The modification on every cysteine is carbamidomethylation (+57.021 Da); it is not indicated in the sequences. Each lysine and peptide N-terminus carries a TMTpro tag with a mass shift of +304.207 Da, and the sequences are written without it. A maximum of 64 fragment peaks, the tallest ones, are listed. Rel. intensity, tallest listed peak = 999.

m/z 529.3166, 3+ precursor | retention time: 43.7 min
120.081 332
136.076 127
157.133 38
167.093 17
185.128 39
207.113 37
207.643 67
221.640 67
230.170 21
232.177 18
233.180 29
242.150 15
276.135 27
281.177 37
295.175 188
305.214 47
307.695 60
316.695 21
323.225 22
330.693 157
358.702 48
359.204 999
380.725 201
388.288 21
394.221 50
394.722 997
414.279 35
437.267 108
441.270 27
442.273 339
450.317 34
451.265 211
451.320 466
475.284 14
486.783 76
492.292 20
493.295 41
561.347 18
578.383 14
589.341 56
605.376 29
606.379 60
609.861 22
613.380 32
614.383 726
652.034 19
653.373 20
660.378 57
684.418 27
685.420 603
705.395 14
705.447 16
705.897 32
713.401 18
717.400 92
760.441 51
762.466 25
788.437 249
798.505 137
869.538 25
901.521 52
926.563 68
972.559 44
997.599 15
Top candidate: HFAGALAYK
Conf.: almost certain
Next best: none close
Modifications: only the fixed ones
Molecular formula: C63[13C]14H118N14[15N]4O17
Precursor mass error: +0.4 ppm
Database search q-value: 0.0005
From protein: Dedicator of cytokinesis protein 3 (Dock3, Q8CIQ7)
Order not shown by the fragments: none
Explained peaks:
m/z 451.32: y1
m/z 614.38: y2
m/z 307.70: y2(2+)
m/z 685.42: y3
m/z 798.51: y4
m/z 869.54: y5
m/z 926.56: y6
m/z 997.60: y7
m/z 442.27: b1
m/z 221.64: b1(2+)
m/z 589.34: b2
m/z 295.18: b2(2+)
m/z 660.38: b3
m/z 330.69: b3(2+)
m/z 717.40: b4
m/z 359.20: b4(2+)
m/z 788.44: b5
m/z 394.72: b5(2+)
m/z 901.52: b6
m/z 451.27: b6(2+)
m/z 972.56: b7
m/z 486.78: b7(2+)
m/z 414.28: a1
m/z 561.35: a2
m/z 760.44: a5
m/z 157.13: int(AL-CO)
m/z 185.13: int(AL)
m/z 242.15: int(GAL)
m/z 276.14: int(FAG)
m/z 120.08: immonium F
m/z 136.08: immonium Y
m/z 305.21: cleaved tag

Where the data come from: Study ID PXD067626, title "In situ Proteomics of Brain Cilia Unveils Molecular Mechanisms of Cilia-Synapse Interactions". This sample is of Mus musculus origin. Sample details: extract: streptavidin-enriched biotinylated proteins; fraction: fraction 10. Enzyme used for proteolysis: trypsin. Fragmentation type: HCD.